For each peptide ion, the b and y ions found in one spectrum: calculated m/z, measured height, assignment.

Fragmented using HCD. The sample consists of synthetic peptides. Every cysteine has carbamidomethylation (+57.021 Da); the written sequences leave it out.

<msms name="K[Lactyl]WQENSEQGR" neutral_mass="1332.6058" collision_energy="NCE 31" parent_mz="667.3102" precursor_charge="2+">
<mass_to_charge>175.119 232.140 345.662 387.203 489.242 515.261 567.252 576.274 690.317 758.347 819.359 845.379 947.418 974.421 1133.497</mass_to_charge>
<I>100 20 1 46 12 17 6 21 38 1 53 1 88 1 21</I>
<annotation>"y_1" "y_2" "y_6(2+)" "b_2" "y_4" "b_3" "y_9(2+)" "y_5" "y_6" "b_5" "y_7" "b_6" "y_8" "b_7" "y_9"</annotation>
</msms>

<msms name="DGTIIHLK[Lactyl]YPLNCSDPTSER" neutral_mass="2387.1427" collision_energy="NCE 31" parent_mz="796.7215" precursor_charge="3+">
<mass_to_charge>173.056 175.119 274.103 295.151 304.162 387.187 391.194 475.769 492.241 500.271 557.301 589.294 605.827 637.330 662.369 704.321 719.390 719.817 750.414 791.353 819.875 842.922 944.947 950.531 1113.594 1323.731 1638.743</mass_to_charge>
<I>2 18 8 7 3 7 6 8 4 6 8 100 14 14 3 16 3 1 17 38 38 1 1 47 47 7 1</I>
<annotation>"b_2" "y_1" "b_3" "y_5(2+)" "y_2" "b_4" "y_3" "b_8(2+)" "y_4" "b_5" "b_9(2+)" "y_5" "b_10(2+)" "b_6" "b_11(2+)" "y_6" "b_12(2+)" "y_12(2+)" "b_7" "y_7" "y_13(2+)" "b_14(2+)" "y_15(2+)" "b_8" "b_9" "b_11" "y_13"</annotation>
</msms>

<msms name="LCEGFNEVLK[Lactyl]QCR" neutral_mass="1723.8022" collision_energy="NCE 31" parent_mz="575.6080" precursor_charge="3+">
<mass_to_charge>175.119 274.122 403.165 460.186 502.763 631.808 775.853 776.408 1004.519 1265.631</mass_to_charge>
<I>100 4 11 13 5 5 24 5 1 6</I>
<annotation>"y_1" "b_2" "b_3" "b_4" "y_7(2+)" "b_10(2+)" "b_12(2+)" "y_5" "y_7" "y_9"</annotation>
</msms>

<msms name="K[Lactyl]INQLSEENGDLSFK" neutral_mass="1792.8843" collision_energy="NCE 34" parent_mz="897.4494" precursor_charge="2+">
<mass_to_charge>147.113 294.181 314.207 381.213 428.250 494.297 556.309 609.324 666.346 669.393 780.389 909.431 1038.474 1125.506 1238.590 1366.649 1480.691</mass_to_charge>
<I>29 20 59 44 38 48 41 7 22 10 25 21 28 100 56 9 49</I>
<annotation>"y_1" "y_2" "b_2" "y_3" "b_3" "y_4" "b_4" "y_5" "y_6" "b_5" "y_7" "y_8" "y_9" "y_10" "y_11" "y_12" "y_13"</annotation>
</msms>

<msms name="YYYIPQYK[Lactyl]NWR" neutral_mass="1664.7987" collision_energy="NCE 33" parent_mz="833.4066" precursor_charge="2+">
<mass_to_charge>175.119 327.134 475.241 490.197 532.270 675.357 838.421 966.479 1063.532 1176.616 1339.679</mass_to_charge>
<I>12 57 1 13 9 3 9 4 100 9 8</I>
<annotation>"y_1" "b_2" "y_3" "b_3" "y_7(2+)" "y_4" "y_5" "y_6" "y_7" "y_8" "y_9"</annotation>
</msms>

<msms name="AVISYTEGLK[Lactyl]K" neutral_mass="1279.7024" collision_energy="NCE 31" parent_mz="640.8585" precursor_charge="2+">
<mass_to_charge>147.113 171.113 284.197 347.229 371.229 374.216 455.748 460.313 499.264 517.334 555.806 646.377 747.425 764.383 821.404 910.488 934.488 997.520 1110.604 1209.672</mass_to_charge>
<I>24 100 19 32 18 3 7 7 1 30 2 14 41 5 1 36 1 68 24 1</I>
<annotation>"y_1" "b_2" "b_3" "y_2" "b_4" "y_6(2+)" "y_7(2+)" "y_3" "y_8(2+)" "y_4" "y_9(2+)" "y_5" "y_6" "b_7" "b_8" "y_7" "b_9" "y_8" "y_9" "y_10"</annotation>
</msms>

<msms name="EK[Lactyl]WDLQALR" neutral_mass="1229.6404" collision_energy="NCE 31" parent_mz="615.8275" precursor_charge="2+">
<mass_to_charge>175.119 288.203 330.166 358.208 359.240 372.682 436.711 487.299 516.245 528.772 600.383 631.272 715.410 744.356 872.415 901.489</mass_to_charge>
<I>63 21 24 3 43 2 3 11 1 1 33 1 56 1 1 100</I>
<annotation>"y_1" "y_2" "b_2" "y_6(2+)" "y_3" "b_5(2+)" "b_6(2+)" "y_4" "b_3" "b_8(2+)" "y_5" "b_4" "y_6" "b_5" "b_6" "y_7"</annotation>
</msms>

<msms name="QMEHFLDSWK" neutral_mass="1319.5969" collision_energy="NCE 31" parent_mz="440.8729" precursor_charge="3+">
<mass_to_charge>147.113 210.616 260.106 268.129 324.671 333.192 389.149 420.224 466.735 526.208 531.256 535.251 587.753 596.776 648.335 673.276 786.360 795.404 901.387 932.462 1061.505</mass_to_charge>
<I>94 1 1 5 9 38 2 48 28 3 12 100 1 7 49 1 2 47 1 4 2</I>
<annotation>"y_1" "y_3(2+)" "b_2" "y_4(2+)" "y_5(2+)" "y_2" "b_3" "y_3" "y_7(2+)" "b_4" "y_8(2+)" "y_4" "b_9(2+)" "y_9(2+)" "y_5" "b_5" "b_6" "y_6" "b_7" "y_7" "y_8"</annotation>
</msms>

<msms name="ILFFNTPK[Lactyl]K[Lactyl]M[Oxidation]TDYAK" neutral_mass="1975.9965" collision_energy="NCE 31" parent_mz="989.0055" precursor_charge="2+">
<mass_to_charge>147.113 218.150 227.175 374.244 381.213 496.240 521.312 597.288 621.308 635.355 671.832 736.403 741.389 744.323 875.921 880.434 932.464 944.439 1144.555 1241.608 1342.656 1456.699 1603.767 1750.836</mass_to_charge>
<I>24 10 100 27 20 8 4 10 12 4 9 2 1 11 1 9 1 11 6 52 8 8 3 1</I>
<annotation>"y_1" "y_2" "b_2" "b_3" "y_3" "y_4" "b_4" "y_5" "y_9(2+)" "b_5" "y_10(2+)" "b_6" "b_11(2+)" "y_6" "y_13(2+)" "b_13(2+)" "y_14(2+)" "y_7" "y_8" "y_9" "y_10" "y_11" "y_12" "y_13"</annotation>
</msms>

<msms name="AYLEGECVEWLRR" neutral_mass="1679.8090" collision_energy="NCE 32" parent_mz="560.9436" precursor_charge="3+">
<mass_to_charge>175.119 235.108 315.695 331.220 348.192 380.217 429.751 444.304 509.766 534.256 574.287 602.798 630.383 667.320 723.862 759.426 805.393 858.494</mass_to_charge>
<I>30 49 2 2 5 1 2 1 8 1 3 56 3 60 100 1 11 1</I>
<annotation>"y_1" "b_2" "y_4(2+)" "y_2" "b_3" "y_5(2+)" "y_6(2+)" "y_3" "y_7(2+)" "b_5" "y_8(2+)" "y_9(2+)" "y_4" "y_10(2+)" "y_11(2+)" "y_5" "y_12(2+)" "y_6"</annotation>
</msms>

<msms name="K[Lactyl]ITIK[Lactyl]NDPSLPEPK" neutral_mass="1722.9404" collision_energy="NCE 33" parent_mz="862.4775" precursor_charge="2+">
<mass_to_charge>147.113 244.166 314.207 373.208 384.219 415.255 470.261 528.339 583.345 598.812 655.354 670.377 728.455 767.430 882.457 957.525 996.500 1196.616 1309.700 1410.747 1523.832</mass_to_charge>
<I>9 69 43 2 1 66 77 5 8 2 2 2 2 100 13 3 32 42 18 47 4</I>
<annotation>"y_1" "y_2" "b_2" "y_3" "y_7(2+)" "b_3" "y_4" "b_4" "y_5" "y_10(2+)" "y_11(2+)" "y_6" "b_5" "y_7" "y_8" "b_7" "y_9" "y_10" "y_11" "y_12" "y_13"</annotation>
</msms>